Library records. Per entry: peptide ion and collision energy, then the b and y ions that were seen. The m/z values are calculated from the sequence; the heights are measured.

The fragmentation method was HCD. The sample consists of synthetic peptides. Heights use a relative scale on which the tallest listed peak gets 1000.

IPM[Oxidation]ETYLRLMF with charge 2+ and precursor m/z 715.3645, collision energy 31
<peaks>
166.0863=30 = y1
211.1441=50 = b2
297.1267=30 = y2
487.2221=20 = b4
510.7628=90 = b8++
566.3119=50 = y4
567.3048=50 = b9++
610.2961=30 = y9++
632.8251=40 = b10++
658.8225=1000 = y10++
679.3960=60 = y5
842.4593=90 = y6
943.5070=130 = y7
1020.5182=20 = b8
1072.5496=170 = y8
1219.5850=120 = y9
1316.6377=30 = y10
</peaks>

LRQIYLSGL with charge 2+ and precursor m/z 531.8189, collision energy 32
<peaks>
132.1019=720 = y1
189.1234=870 = y2
270.1924=90 = b2
276.1554=370 = y3
337.7029=30 = b5++
389.2395=40 = y4
398.2510=120 = b3
437.7609=10 = b7++
466.2716=20 = b8++
511.3351=450 = b4
552.3028=20 = y5
674.3984=1000 = b5
787.4825=870 = b6
874.5145=630 = b7
931.5359=540 = b8
949.5466=30 = y8
</peaks>

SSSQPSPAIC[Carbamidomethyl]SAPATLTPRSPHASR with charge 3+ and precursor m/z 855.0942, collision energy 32
<peaks>
175.0713=155 = b2
175.1190=48 = y1
390.1619=60 = b4
487.2147=12 = b5
567.2997=24 = y5
574.2467=24 = b6
695.8811=131 = y13++
731.3997=71 = y14++
774.9157=179 = y15++
854.9310=548 = y16++
855.4207=893 = b9
911.4730=214 = y17++
946.9916=119 = y18++
995.5180=631 = y19++
1039.0341=179 = y20++
1087.5604=1000 = y21++
</peaks>

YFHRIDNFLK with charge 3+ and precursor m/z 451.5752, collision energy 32
<peaks>
147.1128=648 = y1
260.1969=243 = y2
302.6532=27 = b4++
311.1390=81 = b2
407.2653=54 = y3
416.7086=108 = b6++
448.1979=54 = b3
453.2638=108 = y7++
473.7301=378 = b7++
521.3082=135 = y4
521.7933=1000 = y8++
547.2643=108 = b8++
595.3275=676 = y9++
604.2991=54 = b4
636.3351=243 = y5
749.4192=54 = y6
832.4100=54 = b6
946.4530=189 = b7
1093.5214=54 = b8
</peaks>

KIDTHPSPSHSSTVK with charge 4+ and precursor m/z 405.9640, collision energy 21
<peaks>
147.1128=160 = y1
246.1812=20 = y2
261.1501=30 = y5++
298.1635=220 = b5++
329.6796=40 = y6++
342.8453=1000 = y10+++
347.2289=20 = y3
357.2133=250 = b3
367.5210=170 = b10+++
388.5316=20 = y11+++
390.2060=50 = b7++
396.5316=80 = b11+++
421.7220=300 = y8++
422.2142=770 = y12+++
425.5423=30 = b12+++
434.2609=110 = y4
458.2609=20 = b4
459.2249=90 = b13+++
460.5565=250 = y13+++
465.2380=140 = y9++
482.2484=40 = b9++
492.2477=160 = b14+++
498.2512=760 = y14+++
513.7643=740 = y10++
521.2930=330 = y5
550.7778=40 = b10++
582.2938=20 = y11++
595.3198=280 = b5
632.8177=30 = y12++
658.3519=30 = y6
688.3337=10 = b13++
690.3311=40 = y13++
745.3839=20 = y7
842.4366=100 = y8
929.4687=20 = y9
1026.5215=20 = y10
</peaks>

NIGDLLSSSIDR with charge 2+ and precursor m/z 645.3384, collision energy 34
<peaks>
175.1190=170 = y1
228.1343=230 = b2
285.1557=30 = b3
290.1459=20 = y2
400.1827=90 = b4
403.2299=10 = y3
490.2620=40 = y4
513.2667=30 = b5
577.2940=100 = y5
664.3260=430 = y6
777.4101=320 = y7
890.4942=260 = y8
1005.5211=120 = y9
1062.5426=1000 = y10
</peaks>

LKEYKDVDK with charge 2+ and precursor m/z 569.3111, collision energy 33
<peaks>
147.1128=390 = y1
242.1863=200 = b2
262.1397=170 = y2
361.2082=170 = y3
371.2289=150 = b3
476.2351=280 = y4
512.7691=520 = y8++
604.3301=180 = y5
767.3934=400 = y6
777.4141=70 = b6
876.4825=40 = b7
896.4360=1000 = y7
991.5095=80 = b8
1024.5310=120 = y8
</peaks>

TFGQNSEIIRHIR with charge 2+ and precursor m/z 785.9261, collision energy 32
<peaks>
175.1190=1000 = y1
249.1234=150 = b2
288.2030=180 = y2
425.2619=360 = y3
512.3065=90 = y8++
569.3280=70 = y9++
642.3282=80 = b11++
661.8680=250 = y11++
735.4022=70 = y12++
807.5312=110 = y6
1146.5902=190 = b10
1283.6492=140 = b11
1396.7332=320 = b12
</peaks>